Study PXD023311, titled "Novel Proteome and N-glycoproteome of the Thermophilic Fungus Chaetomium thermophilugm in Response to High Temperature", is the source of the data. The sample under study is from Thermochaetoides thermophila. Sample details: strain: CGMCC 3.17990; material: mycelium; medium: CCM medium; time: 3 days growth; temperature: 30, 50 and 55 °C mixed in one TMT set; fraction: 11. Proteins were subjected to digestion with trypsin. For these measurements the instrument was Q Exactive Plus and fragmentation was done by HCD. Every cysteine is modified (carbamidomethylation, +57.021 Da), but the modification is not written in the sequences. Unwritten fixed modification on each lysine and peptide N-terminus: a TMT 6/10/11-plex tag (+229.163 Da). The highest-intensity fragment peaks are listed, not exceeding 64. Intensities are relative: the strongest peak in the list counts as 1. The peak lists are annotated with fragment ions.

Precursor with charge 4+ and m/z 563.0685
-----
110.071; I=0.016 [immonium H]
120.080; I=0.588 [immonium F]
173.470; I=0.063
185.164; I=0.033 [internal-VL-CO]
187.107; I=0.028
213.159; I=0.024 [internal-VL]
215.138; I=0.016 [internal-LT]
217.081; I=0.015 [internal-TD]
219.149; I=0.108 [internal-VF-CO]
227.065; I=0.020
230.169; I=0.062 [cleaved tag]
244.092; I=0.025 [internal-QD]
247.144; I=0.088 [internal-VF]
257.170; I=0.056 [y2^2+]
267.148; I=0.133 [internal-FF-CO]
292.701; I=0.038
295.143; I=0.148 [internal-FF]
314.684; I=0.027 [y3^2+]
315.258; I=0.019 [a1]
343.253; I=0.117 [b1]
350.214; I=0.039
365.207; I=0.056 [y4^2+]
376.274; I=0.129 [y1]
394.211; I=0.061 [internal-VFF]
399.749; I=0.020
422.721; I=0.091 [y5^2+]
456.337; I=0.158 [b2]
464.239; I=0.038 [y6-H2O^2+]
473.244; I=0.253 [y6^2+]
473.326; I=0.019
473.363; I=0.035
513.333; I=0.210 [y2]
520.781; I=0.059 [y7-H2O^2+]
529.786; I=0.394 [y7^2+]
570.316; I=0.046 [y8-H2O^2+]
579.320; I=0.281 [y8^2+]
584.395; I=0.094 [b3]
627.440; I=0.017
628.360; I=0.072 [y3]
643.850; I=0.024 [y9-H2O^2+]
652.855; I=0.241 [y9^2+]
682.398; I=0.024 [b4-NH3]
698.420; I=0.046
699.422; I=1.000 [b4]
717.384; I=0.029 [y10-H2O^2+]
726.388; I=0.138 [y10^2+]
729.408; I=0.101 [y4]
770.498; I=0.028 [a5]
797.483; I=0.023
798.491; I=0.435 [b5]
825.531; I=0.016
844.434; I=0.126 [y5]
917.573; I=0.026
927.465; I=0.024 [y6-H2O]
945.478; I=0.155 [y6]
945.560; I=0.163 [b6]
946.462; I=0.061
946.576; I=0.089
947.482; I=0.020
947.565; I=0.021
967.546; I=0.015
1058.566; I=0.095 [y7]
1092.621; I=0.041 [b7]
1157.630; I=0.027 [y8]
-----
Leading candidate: ILQDVFFVLTDTDHK
Match probability: 99%
PTMs: only the fixed ones
Precursor mass error: -2.7 ppm
Share of listed intensity explained: 91%
Protein: Exportin-1 C-terminal domain-containing protein (CTHT_0002400, G0RZB7)
Location: 887-901
Order not fixed by the main ion series: none